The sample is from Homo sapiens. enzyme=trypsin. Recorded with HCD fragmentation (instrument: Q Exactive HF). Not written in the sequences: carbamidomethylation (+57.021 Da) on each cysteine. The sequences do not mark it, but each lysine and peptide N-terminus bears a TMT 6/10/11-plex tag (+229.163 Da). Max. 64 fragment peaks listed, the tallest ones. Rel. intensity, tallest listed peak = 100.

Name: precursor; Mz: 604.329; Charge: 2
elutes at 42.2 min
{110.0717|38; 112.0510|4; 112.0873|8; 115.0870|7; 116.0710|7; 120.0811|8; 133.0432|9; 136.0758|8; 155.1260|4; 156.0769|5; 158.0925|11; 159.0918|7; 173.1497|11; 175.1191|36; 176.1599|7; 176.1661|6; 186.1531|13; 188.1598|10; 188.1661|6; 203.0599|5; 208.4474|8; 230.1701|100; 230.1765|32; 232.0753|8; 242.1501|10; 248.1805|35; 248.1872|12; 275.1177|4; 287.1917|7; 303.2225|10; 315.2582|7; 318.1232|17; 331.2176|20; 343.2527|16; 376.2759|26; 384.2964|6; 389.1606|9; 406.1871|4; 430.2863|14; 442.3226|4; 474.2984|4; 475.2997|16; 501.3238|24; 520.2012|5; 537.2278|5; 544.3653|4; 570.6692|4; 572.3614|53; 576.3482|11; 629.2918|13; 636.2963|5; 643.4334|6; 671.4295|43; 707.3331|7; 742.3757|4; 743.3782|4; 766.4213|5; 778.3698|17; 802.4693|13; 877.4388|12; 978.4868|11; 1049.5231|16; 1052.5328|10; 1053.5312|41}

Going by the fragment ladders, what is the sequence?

Converting the precursor at m/z 604.329 (2+) to neutral mass gives 1206.643 Da.

Start at 19.018 (water plus a proton) and follow the y series from the C-terminus:
y1 175.1191: +156.1013 = R
y3 406.1871: +231.0680 = maybe A + C(+57.02); order not shown
y4 537.2278: +131.0407 = M
y5 636.2963: +99.0685 = V
y6 707.3331: +71.0368 = A
y7 778.3698: +71.0367 = A
y8 877.4388: +99.0690 = V
From the end of the y ladder to the whole peptide (MH+): 330.21 = T with the terminal +229.16

b series read N-terminus first; origin at a proton (1.007):
b1 331.2176: +330.2103 = T with the terminal +229.16
b2 430.2863: +99.0687 = V
b3 501.3238: +71.0375 = A
b4 572.3614: +71.0376 = A
b5 671.4295: +99.0681 = V
b6 802.4693: +131.0398 = M
Last b ion to MH+ minus water: 387.17 = an open gap

Sequence with mass gaps: TVAAVM{231.0680}R.

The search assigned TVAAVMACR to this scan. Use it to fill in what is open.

231.0680 Da is AC[+57.0215], whose residues add up to 231.068.
The whole peptide comes to 1206.642 Da, against 1206.643 measured.

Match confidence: almost certain
Assignments: 112.0873 = imm. R-NH3; 133.0432 = imm. C(cam); 158.0925 = y1-NH3; 175.1191 = y1; 230.1701 = intact tag; 242.1501 = int. VAA; 303.2225 = a1; 318.1232 = y2-NH3; 331.2176 = b1; 389.1606 = y3-NH3; 406.1871 = y3; 430.2863 = b2; 501.3238 = b3; 520.2012 = y4-NH3; 537.2278 = y4; 544.3653 = a4; 572.3614 = b4; 636.2963 = y5; 643.4334 = a5; 671.4295 = b5; 707.3331 = y6; 778.3698 = y7; 802.4693 = b6; 877.4388 = y8